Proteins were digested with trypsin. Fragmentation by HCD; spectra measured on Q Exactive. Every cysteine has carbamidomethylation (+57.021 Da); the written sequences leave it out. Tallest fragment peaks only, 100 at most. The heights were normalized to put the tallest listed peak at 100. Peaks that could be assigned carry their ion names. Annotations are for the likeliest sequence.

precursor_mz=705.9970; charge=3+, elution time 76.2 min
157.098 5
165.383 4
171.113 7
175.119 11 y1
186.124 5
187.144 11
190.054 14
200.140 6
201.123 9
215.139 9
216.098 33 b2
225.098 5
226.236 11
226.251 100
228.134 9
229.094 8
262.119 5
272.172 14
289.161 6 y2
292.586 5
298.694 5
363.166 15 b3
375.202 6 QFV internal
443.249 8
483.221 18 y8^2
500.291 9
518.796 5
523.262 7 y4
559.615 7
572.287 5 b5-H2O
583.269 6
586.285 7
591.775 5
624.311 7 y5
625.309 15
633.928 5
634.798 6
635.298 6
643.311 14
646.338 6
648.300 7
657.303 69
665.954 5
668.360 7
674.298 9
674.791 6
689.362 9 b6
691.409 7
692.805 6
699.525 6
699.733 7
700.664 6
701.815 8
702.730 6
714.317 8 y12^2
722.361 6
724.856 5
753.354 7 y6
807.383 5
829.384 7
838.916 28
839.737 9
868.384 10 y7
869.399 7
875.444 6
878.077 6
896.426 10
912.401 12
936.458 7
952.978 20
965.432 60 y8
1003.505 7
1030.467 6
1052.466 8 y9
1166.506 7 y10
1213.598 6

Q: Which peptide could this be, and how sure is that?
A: SQFVQVFNNSPDETAYNR, probability 99%

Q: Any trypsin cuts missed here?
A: None present.

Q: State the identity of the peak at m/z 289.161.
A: m/z 289.161 represents y2, namely the last 2 residues (NR), charge 1+.